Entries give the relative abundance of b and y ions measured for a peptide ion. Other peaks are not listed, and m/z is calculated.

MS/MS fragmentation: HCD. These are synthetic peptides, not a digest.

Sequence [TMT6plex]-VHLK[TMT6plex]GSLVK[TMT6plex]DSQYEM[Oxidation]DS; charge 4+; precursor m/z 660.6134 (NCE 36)
m/z: 990.614 | rel_int: 0.020 | assignment: b12++
m/z: 807.126 | rel_int: 0.050 | assignment: b15+++
m/z: 758.114 | rel_int: 0.570 | assignment: b14+++
m/z: 715.100 | rel_int: 0.450 | assignment: b13+++
m/z: 660.745 | rel_int: 1.000 | assignment: b12+++
m/z: 646.926 | rel_int: 0.050 | assignment: b8++
m/z: 618.059 | rel_int: 0.240 | assignment: b11+++
m/z: 597.392 | rel_int: 0.080 | assignment: b7++
m/z: 589.048 | rel_int: 0.440 | assignment: b10+++
m/z: 579.382 | rel_int: 0.030 | assignment: b3
m/z: 550.706 | rel_int: 0.170 | assignment: b9+++
m/z: 540.850 | rel_int: 0.060 | assignment: b6++
m/z: 497.334 | rel_int: 0.030 | assignment: b5++
m/z: 468.823 | rel_int: 0.060 | assignment: b4++
m/z: 466.298 | rel_int: 0.050 | assignment: b2
m/z: 431.620 | rel_int: 0.010 | assignment: b8+++
m/z: 398.597 | rel_int: 0.030 | assignment: b7+++
m/z: 368.112 | rel_int: 0.110 | assignment: y3
m/z: 360.903 | rel_int: 0.030 | assignment: b6+++
m/z: 331.892 | rel_int: 0.010 | assignment: b5+++
m/z: 329.239 | rel_int: 0.090 | assignment: b1
m/z: 312.885 | rel_int: 0.010 | assignment: b4+++
m/z: 221.077 | rel_int: 0.150 | assignment: y2
m/z: 106.050 | rel_int: 0.070 | assignment: y1

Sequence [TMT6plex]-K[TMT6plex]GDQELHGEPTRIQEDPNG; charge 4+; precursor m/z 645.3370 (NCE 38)
m/z: 1312.613 | rel_int: 0.020 | assignment: y12
m/z: 1129.662 | rel_int: 0.050 | assignment: b6
m/z: 1126.549 | rel_int: 0.050 | assignment: y10
m/z: 1016.578 | rel_int: 0.060 | assignment: b5
m/z: 928.448 | rel_int: 0.010 | assignment: y8
m/z: 797.089 | rel_int: 0.020 | assignment: b17+++
m/z: 764.738 | rel_int: 0.710 | assignment: b16+++
m/z: 726.896 | rel_int: 0.190 | assignment: b9++
m/z: 726.395 | rel_int: 0.090 | assignment: b15+++
m/z: 683.381 | rel_int: 0.080 | assignment: b14+++
m/z: 662.375 | rel_int: 0.090 | assignment: b8++
m/z: 640.695 | rel_int: 0.020 | assignment: b13+++
m/z: 633.864 | rel_int: 0.140 | assignment: b7++
m/z: 603.000 | rel_int: 0.060 | assignment: b12+++
m/z: 587.428 | rel_int: 0.010 | assignment: b1
m/z: 565.335 | rel_int: 0.810 | assignment: b6++
m/z: 550.967 | rel_int: 0.010 | assignment: b11+++
m/z: 517.284 | rel_int: 0.030 | assignment: b10+++
m/z: 508.792 | rel_int: 1.000 | assignment: b5++
m/z: 484.933 | rel_int: 0.260 | assignment: b9+++
m/z: 444.271 | rel_int: 0.110 | assignment: b4++
m/z: 441.919 | rel_int: 0.230 | assignment: b8+++
m/z: 422.912 | rel_int: 0.170 | assignment: b7+++
m/z: 402.162 | rel_int: 0.010 | assignment: y4
m/z: 380.242 | rel_int: 0.450 | assignment: b3++
m/z: 294.218 | rel_int: 0.010 | assignment: b1++
m/z: 287.135 | rel_int: 0.160 | assignment: y3
m/z: 190.082 | rel_int: 0.060 | assignment: y2

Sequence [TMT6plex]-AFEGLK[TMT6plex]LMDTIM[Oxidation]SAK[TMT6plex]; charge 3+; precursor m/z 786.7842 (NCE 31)
m/z: 1029.573 | rel_int: 0.071 | assignment: y14++
m/z: 913.004 | rel_int: 0.071 | assignment: b12++
m/z: 895.512 | rel_int: 0.143 | assignment: y6
m/z: 839.486 | rel_int: 0.214 | assignment: b11++
m/z: 782.944 | rel_int: 0.286 | assignment: b10++
m/z: 732.420 | rel_int: 1.000 | assignment: b9++
m/z: 681.380 | rel_int: 0.071 | assignment: y4
m/z: 674.907 | rel_int: 0.214 | assignment: b8++
m/z: 609.387 | rel_int: 0.143 | assignment: b7++
m/z: 577.318 | rel_int: 0.143 | assignment: b3
m/z: 552.845 | rel_int: 0.143 | assignment: b6++
m/z: 534.345 | rel_int: 0.143 | assignment: y3
m/z: 447.313 | rel_int: 0.071 | assignment: y2
m/z: 376.276 | rel_int: 0.286 | assignment: y1
m/z: 301.207 | rel_int: 0.143 | assignment: b1

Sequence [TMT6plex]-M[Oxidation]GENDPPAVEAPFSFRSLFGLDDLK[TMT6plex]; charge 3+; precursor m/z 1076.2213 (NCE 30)
m/z: 1426.194 | rel_int: 0.038 | assignment: b24++
m/z: 1369.652 | rel_int: 0.057 | assignment: b23++
m/z: 1356.630 | rel_int: 0.019 | assignment: b11
m/z: 1312.139 | rel_int: 0.019 | assignment: b22++
m/z: 1285.593 | rel_int: 0.038 | assignment: b10
m/z: 1218.162 | rel_int: 1.000 | assignment: y20++
m/z: 1169.636 | rel_int: 0.038 | assignment: y19++
m/z: 1036.588 | rel_int: 0.038 | assignment: y7
m/z: 971.535 | rel_int: 0.151 | assignment: y15++
m/z: 936.017 | rel_int: 0.038 | assignment: y14++
m/z: 889.519 | rel_int: 0.019 | assignment: y6
m/z: 792.340 | rel_int: 0.547 | assignment: b5
m/z: 604.387 | rel_int: 0.113 | assignment: y3
m/z: 489.360 | rel_int: 0.189 | assignment: y2
m/z: 377.206 | rel_int: 0.019 | assignment: b1
m/z: 376.276 | rel_int: 0.057 | assignment: y1

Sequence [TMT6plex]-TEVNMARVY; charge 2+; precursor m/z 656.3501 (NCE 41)
m/z: 981.482 | rel_int: 0.110 | assignment: y8
m/z: 875.449 | rel_int: 0.220 | assignment: b6
m/z: 852.440 | rel_int: 0.200 | assignment: y7
m/z: 804.412 | rel_int: 0.320 | assignment: b5
m/z: 753.371 | rel_int: 0.100 | assignment: y6
m/z: 673.372 | rel_int: 1.000 | assignment: b4
m/z: 639.328 | rel_int: 0.070 | assignment: y5
m/z: 559.329 | rel_int: 0.320 | assignment: b3
m/z: 516.279 | rel_int: 0.140 | assignment: b7++
m/z: 508.288 | rel_int: 0.080 | assignment: y4
m/z: 460.260 | rel_int: 0.490 | assignment: b2
m/z: 437.251 | rel_int: 0.040 | assignment: y3
m/z: 331.218 | rel_int: 0.100 | assignment: b1
m/z: 281.150 | rel_int: 0.050 | assignment: y2
m/z: 182.081 | rel_int: 0.100 | assignment: y1

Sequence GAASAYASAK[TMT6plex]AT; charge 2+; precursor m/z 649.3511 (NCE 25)
m/z: 1011.567 | rel_int: 0.200 | assignment: y8
m/z: 940.530 | rel_int: 0.900 | assignment: y7
m/z: 777.467 | rel_int: 0.950 | assignment: y6
m/z: 706.430 | rel_int: 1.000 | assignment: y5
m/z: 679.305 | rel_int: 0.090 | assignment: b8
m/z: 619.398 | rel_int: 0.390 | assignment: y4
m/z: 592.273 | rel_int: 0.200 | assignment: b7
m/z: 589.822 | rel_int: 0.190 | assignment: b11++
m/z: 554.303 | rel_int: 0.400 | assignment: b10++
m/z: 548.361 | rel_int: 0.390 | assignment: y3
m/z: 521.235 | rel_int: 0.250 | assignment: b6
m/z: 470.769 | rel_int: 0.100 | assignment: y7++
m/z: 358.172 | rel_int: 0.290 | assignment: b5
m/z: 287.135 | rel_int: 0.160 | assignment: b4
m/z: 200.103 | rel_int: 0.080 | assignment: b3
m/z: 129.066 | rel_int: 0.050 | assignment: b2